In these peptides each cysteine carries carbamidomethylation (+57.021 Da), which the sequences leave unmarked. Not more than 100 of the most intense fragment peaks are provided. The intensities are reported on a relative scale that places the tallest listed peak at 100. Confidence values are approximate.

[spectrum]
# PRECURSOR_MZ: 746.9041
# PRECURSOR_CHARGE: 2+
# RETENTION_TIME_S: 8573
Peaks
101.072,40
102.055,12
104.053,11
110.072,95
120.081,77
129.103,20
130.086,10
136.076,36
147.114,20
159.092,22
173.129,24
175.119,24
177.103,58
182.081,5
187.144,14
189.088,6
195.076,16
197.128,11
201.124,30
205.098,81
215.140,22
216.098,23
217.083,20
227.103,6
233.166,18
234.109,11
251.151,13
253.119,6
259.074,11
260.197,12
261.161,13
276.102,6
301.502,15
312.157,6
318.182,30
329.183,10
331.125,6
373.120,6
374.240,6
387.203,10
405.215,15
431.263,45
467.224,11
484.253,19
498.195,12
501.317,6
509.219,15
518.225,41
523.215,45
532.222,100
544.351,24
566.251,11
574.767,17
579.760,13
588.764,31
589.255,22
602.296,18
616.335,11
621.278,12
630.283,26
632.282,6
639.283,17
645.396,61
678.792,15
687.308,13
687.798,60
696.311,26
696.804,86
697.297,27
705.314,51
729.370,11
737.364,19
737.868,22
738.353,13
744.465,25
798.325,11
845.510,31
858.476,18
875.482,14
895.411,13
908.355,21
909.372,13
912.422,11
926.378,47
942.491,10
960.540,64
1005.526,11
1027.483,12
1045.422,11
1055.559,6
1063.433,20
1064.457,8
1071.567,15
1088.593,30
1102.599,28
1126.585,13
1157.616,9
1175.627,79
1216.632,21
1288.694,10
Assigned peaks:
147.11  y1 +K
260.20  y2 +L
374.24  y3 +N
431.26  y4 +G
544.35  y5 +L
645.40  y6 +T
744.47  y7 +V
845.51  y8 +T
960.54  y9 +D
1088.59  y10 +Q
1175.63  y11 +S
205.10  b2 +GF
318.18  b3 +L
405.22  b4 +S
129.10  y1-H2O
130.09  y1-NH3
1071.57  y10-NH3
1157.62  y11-H2O
387.20  b4-H2O
630.28  b6-H2O
177.10  a2
329.18  LSQ internal
331.13  SQD internal
101.07  imm Q
120.08  imm F
Shortlist:
1) GFLSQDTVTLGNLK | 99%
Formula: C66H109N17O22; Calculated mass: 1491.7933 Da; Error: +0.2 ppm; Bonds covered: 12 of 13; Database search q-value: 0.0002; Organism: Gallus gallus; Neutral mass: 1491.794 Da; Cleavage: one end was not made by the enzyme; Order not fixed by the main ion series: G1-F2

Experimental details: A survey of the proteomes of about 100 taxonomically diverse organisms from all kingdoms of life (bacteria, archaea, protists, fungi, plants, animals), measured with one standardized workflow using a microstructured chromatography column. Eukaryotic digests were split into 8 high-pH reversed-phase fractions, while prokaryotes were measured as single runs. The data are used to compare proteome composition across species and to train peptide property prediction. Recorded for this sample: organism: Gallus gallus; fraction: high-pH fraction 7. Proteolytic enzyme: trypsin. Precursors were fragmented using HCD; instrument: Q Exactive.